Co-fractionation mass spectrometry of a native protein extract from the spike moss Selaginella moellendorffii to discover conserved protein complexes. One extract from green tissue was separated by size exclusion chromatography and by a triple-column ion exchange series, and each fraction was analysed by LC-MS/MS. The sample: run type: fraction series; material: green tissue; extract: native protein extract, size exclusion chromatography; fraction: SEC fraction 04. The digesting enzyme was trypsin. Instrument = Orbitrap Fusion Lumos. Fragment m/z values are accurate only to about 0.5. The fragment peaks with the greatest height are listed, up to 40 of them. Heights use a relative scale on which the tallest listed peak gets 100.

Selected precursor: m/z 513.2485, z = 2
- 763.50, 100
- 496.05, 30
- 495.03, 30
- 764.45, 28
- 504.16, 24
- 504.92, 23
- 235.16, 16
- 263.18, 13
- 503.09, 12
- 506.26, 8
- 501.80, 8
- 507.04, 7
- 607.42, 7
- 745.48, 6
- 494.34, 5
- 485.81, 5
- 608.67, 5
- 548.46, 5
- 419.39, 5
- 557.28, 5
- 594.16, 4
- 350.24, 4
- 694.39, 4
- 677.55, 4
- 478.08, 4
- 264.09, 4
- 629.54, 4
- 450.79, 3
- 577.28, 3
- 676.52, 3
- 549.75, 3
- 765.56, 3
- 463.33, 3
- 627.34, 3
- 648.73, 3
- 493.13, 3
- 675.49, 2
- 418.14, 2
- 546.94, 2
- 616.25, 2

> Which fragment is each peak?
{"419.39": "y4", "548.46": "y5 +E", "763.50": "y7 +SQ", "263.18": "b2 +YV", "350.24": "b3 +S", "607.42": "b5 +QE", "694.39": "b6 +S", "745.48": "y7-H2O", "235.16": "a2", "504.16": "parent-H2O(2+)", "764.45": "y7+i"}

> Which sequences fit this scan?
YVSQESANK 99%

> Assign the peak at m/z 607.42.
The ion b5 gives the peak at m/z 607.42; it corresponds to the first 5 residues (YVSQE), charge 1+.

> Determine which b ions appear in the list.
b2, b3, b5 and b6.